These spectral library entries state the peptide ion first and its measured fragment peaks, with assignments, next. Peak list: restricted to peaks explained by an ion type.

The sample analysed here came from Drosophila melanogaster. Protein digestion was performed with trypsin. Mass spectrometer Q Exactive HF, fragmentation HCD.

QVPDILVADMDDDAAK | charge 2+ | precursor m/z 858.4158
101.071	11	a1
129.102	19	y1-H2O
130.086	7	y1-NH3
147.113	14	y1
185.092	17	internal PD-CO
200.139	100	a2
210.124	21	b2-H2O
213.087	82	internal PD
218.150	11	y2
228.134	25	b2
289.187	11	y3
326.171	76	internal PDI
404.214	13	y4
423.188	7	b4-NH3
439.256	33	internal PDIL
519.241	13	y5
536.273	11	b5-NH3
538.326	10	internal PDILV
634.266	10	y6
765.304	22	y7
880.332	22	y8
951.373	59	y9
1050.440	44	y10
1163.527	32	y11
1276.608	9	y12
1488.690	34	y14
Estimated confidence: firm, 99%